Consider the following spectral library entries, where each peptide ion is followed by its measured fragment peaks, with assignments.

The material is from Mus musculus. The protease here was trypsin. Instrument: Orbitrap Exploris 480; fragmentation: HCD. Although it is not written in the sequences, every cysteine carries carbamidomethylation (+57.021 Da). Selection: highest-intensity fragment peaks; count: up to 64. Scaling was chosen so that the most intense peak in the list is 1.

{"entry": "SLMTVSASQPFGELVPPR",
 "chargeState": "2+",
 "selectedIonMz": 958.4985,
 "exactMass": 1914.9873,
 "x": [110.071, 120.081, 129.102, 136.076, 147.113, 159.093, 167.081, 169.097, 173.128, 175.119, 185.092, 201.123, 205.098, 215.084, 228.134, 233.095, 243.080, 258.110, 294.181, 304.166, 332.163, 341.184, 352.208, 359.194, 369.225, 395.229, 405.215, 406.211, 415.202, 423.240, 433.212, 451.234, 456.207, 508.316, 514.271, 534.272, 536.327, 552.278, 555.268, 564.325, 643.350, 647.364, 654.335, 655.385, 665.369, 681.339, 767.448, 794.435, 869.417, 940.545, 1011.563, 1077.506, 1081.500, 1082.500, 1139.623, 1194.579, 1195.587, 1226.655, 1258.682, 1297.694, 1324.637, 1384.724, 1483.790, 1584.846],
 "i": [0.162, 0.245, 0.188, 0.127, 0.237, 0.069, 0.132, 0.071, 0.223, 0.230, 0.138, 0.261, 0.164, 0.157, 0.100, 0.233, 0.079, 0.076, 0.118, 0.671, 0.106, 0.076, 0.071, 0.157, 1.000, 0.495, 0.082, 0.075, 0.286, 0.156, 0.116, 0.410, 0.107, 0.227, 0.140, 0.159, 0.105, 0.087, 0.098, 0.113, 0.075, 0.088, 0.069, 0.232, 0.134, 0.088, 0.074, 0.069, 0.124, 0.077, 0.870, 0.096, 0.215, 0.255, 0.167, 0.080, 0.106, 0.437, 0.193, 0.245, 0.079, 0.698, 0.126, 0.073],
 "assignment": ["", "immonium F", "", "", "", "", "", "", "a2", "y1", "", "b2", "internal FG", "internal MT-H2O", "", "internal MT", "", "", "internal VPP", "a3", "b3", "", "", "internal TVSA", "y3", "", "a4", "", "b4-H2O", "", "b4", "", "", "", "b5-H2O", "", "", "", "", "", "internal PFGELV", "", "", "", "", "", "y7", "", "", "", "y9", "", "", "", "y10", "", "", "y11", "", "y12", "", "y13", "y14", "y15"]}
P(correct): 0.99

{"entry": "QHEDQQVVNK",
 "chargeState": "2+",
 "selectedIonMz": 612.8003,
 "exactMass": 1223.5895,
 "x": [110.071, 112.087, 129.102, 130.086, 147.113, 175.119, 204.079, 209.094, 220.118, 221.102, 226.119, 227.067, 227.798, 237.136, 240.098, 243.146, 244.129, 248.115, 249.098, 255.107, 261.155, 267.111, 272.137, 289.161, 360.223, 366.137, 372.154, 374.653, 375.149, 378.143, 386.180, 395.168, 403.206, 459.294, 484.252, 492.185, 493.169, 497.318, 501.195, 510.197, 514.238, 541.214, 548.773, 549.268, 568.251, 584.323, 594.218, 595.286, 603.797, 604.294, 620.243, 621.225, 638.257, 731.269, 748.298, 749.287, 754.353, 766.316, 803.337, 847.364, 848.358, 946.444, 959.484, 1061.464],
 "i": [0.459, 0.131, 1.000, 0.268, 0.598, 0.253, 0.089, 0.105, 0.170, 0.356, 0.292, 0.136, 0.195, 0.154, 0.090, 0.095, 0.274, 0.246, 0.803, 0.099, 0.785, 0.115, 0.134, 0.085, 0.386, 0.092, 0.094, 0.259, 0.221, 0.204, 0.094, 0.125, 0.094, 0.137, 0.415, 0.291, 0.244, 0.200, 0.107, 0.163, 0.088, 0.109, 0.214, 0.561, 0.113, 0.590, 0.171, 0.264, 0.387, 0.469, 0.199, 0.277, 0.303, 0.107, 0.384, 0.859, 0.107, 0.159, 0.106, 0.433, 0.441, 0.162, 0.332, 0.106],
 "assignment": ["immonium H", "", "y1-H2O", "y1-NH3", "y1", "", "", "", "", "", "", "", "", "", "", "y2-H2O", "y2-NH3", "b2-H2O", "b2-NH3", "", "y2", "internal HE", "", "", "y3", "", "internal DQQ", "b6-H2O++", "b6-NH3++", "b3-NH3", "", "b3", "", "y4", "", "b4-H2O", "b4-NH3", "", "internal EDQQ", "b4", "", "", "y9++", "", "", "", "", "", "p-H2O++", "p-NH3++", "b5-H2O", "b5-NH3", "b5", "", "b6-H2O", "b6-NH3", "", "b6", "", "b7-H2O", "b7-NH3", "b8-H2O", "y8", "b9-NH3"]}
P(correct): 0.99

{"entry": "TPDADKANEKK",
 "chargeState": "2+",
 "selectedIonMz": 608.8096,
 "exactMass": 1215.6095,
 "x": [129.102, 130.086, 147.113, 161.570, 171.113, 199.108, 213.087, 227.787, 227.812, 275.208, 399.151, 485.237, 500.197, 509.764, 526.750, 530.767, 535.754, 549.280, 558.288, 586.797, 589.329, 590.800, 599.807, 717.430, 832.448, 903.497, 942.408, 1018.518, 1169.313],
 "i": [0.403, 0.159, 0.340, 0.106, 0.282, 0.100, 0.151, 0.168, 0.128, 0.239, 0.115, 0.210, 0.108, 0.178, 0.129, 0.115, 0.131, 0.255, 1.000, 0.246, 0.189, 0.117, 0.121, 0.237, 0.210, 0.199, 0.127, 0.294, 0.149],
 "assignment": ["y1-H2O", "y1-NH3", "y1", "", "a2", "b2", "internal PD", "", "", "y2", "internal PDAD", "", "b5", "y9++", "b10-H2O++", "", "b10++", "y10-H2O++", "y10++", "", "y5", "", "p-H2O++", "y6", "y7", "y8", "b9", "y9", ""]}
P(correct): 0.99

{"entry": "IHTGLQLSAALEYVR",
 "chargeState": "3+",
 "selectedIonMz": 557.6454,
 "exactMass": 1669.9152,
 "x": [110.071, 120.081, 129.066, 129.102, 130.086, 136.076, 147.113, 155.081, 157.134, 159.076, 159.092, 166.061, 173.128, 175.119, 183.113, 183.149, 185.128, 185.165, 193.097, 199.107, 199.180, 201.123, 204.134, 211.144, 215.139, 227.102, 233.165, 243.133, 244.093, 244.165, 251.150, 303.101, 325.684, 358.211, 374.136, 409.222, 416.738, 437.251, 494.311, 497.273, 522.304, 539.333, 548.283, 566.293, 622.355, 632.350, 633.365, 642.382, 650.362, 679.377, 681.359, 706.375, 750.415, 763.446, 789.446, 812.395, 821.451, 832.470, 886.454, 887.453, 908.483, 993.543, 1016.488, 1021.570],
 "i": [0.480, 0.841, 0.117, 0.495, 0.214, 1.000, 0.376, 0.120, 0.211, 0.155, 0.134, 0.115, 0.186, 0.485, 0.156, 0.250, 0.118, 0.169, 0.111, 0.161, 0.116, 0.194, 0.105, 0.205, 0.142, 0.155, 0.237, 0.117, 0.121, 0.553, 0.327, 0.120, 0.177, 0.135, 0.271, 0.125, 0.147, 0.439, 0.114, 0.107, 0.407, 0.179, 0.126, 0.785, 0.109, 0.188, 0.175, 0.124, 0.653, 0.732, 0.187, 0.107, 0.702, 0.152, 0.111, 0.196, 0.523, 0.176, 0.133, 0.268, 0.546, 0.138, 0.196, 0.120],
 "assignment": ["immonium H", "", "", "", "", "immonium Y", "", "", "internal AL-CO", "internal TG", "", "", "internal LS-CO", "y1", "internal LS-H2O", "", "internal AL", "", "", "", "", "internal LS", "", "", "internal LE-CO", "", "", "internal LE", "", "", "b2", "", "b6++", "", "", "b4", "b8-H2O++", "y3", "a5", "", "b5", "", "y4-H2O", "y4", "", "b6-H2O", "", "", "b6", "y5", "", "", "y6", "b7", "", "", "y7", "b8-H2O", "", "", "y8", "", "", "y9"]}
P(correct): 0.99

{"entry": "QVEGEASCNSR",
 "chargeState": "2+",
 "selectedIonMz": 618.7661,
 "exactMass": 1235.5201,
 "x": [110.071, 129.066, 129.102, 130.086, 147.112, 159.076, 175.119, 182.129, 183.113, 187.071, 200.139, 210.124, 211.107, 212.103, 218.149, 227.788, 228.134, 230.113, 240.097, 258.107, 262.149, 294.049, 298.102, 302.097, 317.218, 322.044, 339.165, 340.152, 349.181, 373.173, 376.192, 388.117, 393.183, 401.165, 405.142, 426.723, 432.246, 477.240, 495.251, 517.250, 536.222, 555.325, 559.287, 574.291, 576.308, 578.271, 596.284, 600.217, 600.327, 601.248, 609.762, 623.258, 624.254, 645.211, 694.293, 705.352, 816.377, 823.328, 833.404, 880.358, 916.440, 991.382, 1009.397, 1108.479],
 "i": [0.257, 0.059, 0.341, 0.075, 0.203, 0.065, 0.251, 0.381, 0.479, 0.220, 0.454, 0.188, 0.129, 0.069, 0.333, 0.070, 0.088, 0.058, 0.065, 0.087, 0.070, 1.000, 0.104, 0.290, 0.080, 0.853, 0.084, 0.063, 0.115, 0.072, 0.068, 0.108, 0.071, 0.119, 0.070, 0.070, 0.106, 0.218, 0.229, 0.089, 0.134, 0.603, 0.067, 0.167, 0.198, 0.284, 0.101, 0.088, 0.073, 0.078, 0.416, 0.394, 0.078, 0.057, 0.525, 0.170, 0.082, 0.102, 0.166, 0.556, 0.696, 0.129, 0.816, 0.074],
 "assignment": ["", "", "", "", "", "", "y1", "", "", "", "a2", "b2-H2O", "b2-NH3", "", "", "", "b2", "", "", "", "y2", "", "", "", "", "", "b3-H2O", "b3-NH3", "", "", "y3", "", "", "", "", "", "", "", "", "", "y4", "", "", "", "", "", "", "", "", "", "p-H2O++", "y5", "", "", "y6", "", "", "y7", "", "y8", "", "y9-H2O", "y9", "y10"]}
P(correct): 0.99